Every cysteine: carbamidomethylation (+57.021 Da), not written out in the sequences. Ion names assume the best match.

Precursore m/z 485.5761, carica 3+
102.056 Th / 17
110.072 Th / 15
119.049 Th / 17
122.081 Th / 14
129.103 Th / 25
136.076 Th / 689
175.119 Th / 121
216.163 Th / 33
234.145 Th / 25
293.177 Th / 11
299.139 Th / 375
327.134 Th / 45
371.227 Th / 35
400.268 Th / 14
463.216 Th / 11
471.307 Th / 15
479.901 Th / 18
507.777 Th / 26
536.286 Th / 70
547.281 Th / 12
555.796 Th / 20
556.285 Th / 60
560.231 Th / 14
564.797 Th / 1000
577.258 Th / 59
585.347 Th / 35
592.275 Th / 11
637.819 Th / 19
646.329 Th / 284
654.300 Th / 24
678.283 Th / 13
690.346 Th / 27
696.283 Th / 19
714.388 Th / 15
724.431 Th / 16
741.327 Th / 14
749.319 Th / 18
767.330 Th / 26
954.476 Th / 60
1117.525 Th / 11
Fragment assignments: 175.12 y1 +R, 400.27 y3 +PK, 471.31 y4 +A, 371.23 y7++ +GGR, 507.78 y10++ +GSE, 536.29 y11++ +G, 564.80 y12++ +G, 646.33 y13++ +Y, 327.13 b2 +YY, 555.80 y12-H2O++, 556.29 y12-NH3++, 637.82 y13-NH3++, 299.14 a2, 479.90 parent-NH3+++, 102.06 Imm-E, 136.08 Imm-Y
First choice: YYGGGSEGGRAPKR (99%)
Modifications: none; Molecular formula: C62H95N21O20; Matched intensity: 84%; Cleavages seen: 8 of 13; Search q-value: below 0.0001; Protein match: Heterogeneous nuclear ribonucleoprotein L (HNRNPL, P14866); Position in protein: 47-60; Precursor neutral mass: 1453.706 Da

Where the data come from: The sample under study is from Homo sapiens. Proteins were cut into peptides with trypsin.